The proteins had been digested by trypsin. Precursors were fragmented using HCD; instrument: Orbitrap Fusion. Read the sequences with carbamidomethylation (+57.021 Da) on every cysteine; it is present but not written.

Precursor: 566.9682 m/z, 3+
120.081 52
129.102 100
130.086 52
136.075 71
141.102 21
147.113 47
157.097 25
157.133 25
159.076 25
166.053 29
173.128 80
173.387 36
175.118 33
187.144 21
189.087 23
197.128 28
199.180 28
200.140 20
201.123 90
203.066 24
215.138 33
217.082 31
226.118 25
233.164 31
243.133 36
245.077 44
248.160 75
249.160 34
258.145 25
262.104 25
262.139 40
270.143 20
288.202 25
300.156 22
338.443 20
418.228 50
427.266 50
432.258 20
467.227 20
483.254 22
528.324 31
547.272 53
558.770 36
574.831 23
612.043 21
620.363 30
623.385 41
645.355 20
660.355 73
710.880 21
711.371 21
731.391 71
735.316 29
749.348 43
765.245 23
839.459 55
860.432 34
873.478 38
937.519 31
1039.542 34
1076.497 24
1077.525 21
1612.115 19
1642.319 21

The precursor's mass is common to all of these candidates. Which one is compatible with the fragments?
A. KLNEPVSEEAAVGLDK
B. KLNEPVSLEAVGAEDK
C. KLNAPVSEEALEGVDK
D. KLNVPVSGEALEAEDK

Final answer: C, KLNAPVSEEALEGVDK. Matching the b and y ions to the spectrum gives 2 for A, 2 for B, 12 for C and 2 for D.

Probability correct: 99%
Labelled peaks: y1 147.11; y2 262.14; y4 418.23; y5 547.27; y6 660.36; y7 731.39; y8 860.43; y10 1076.50; b4 427.27; b6 623.39; b8 839.46; b10 1039.54; y1-18 129.10; y1-17 130.09; int LEG 300.16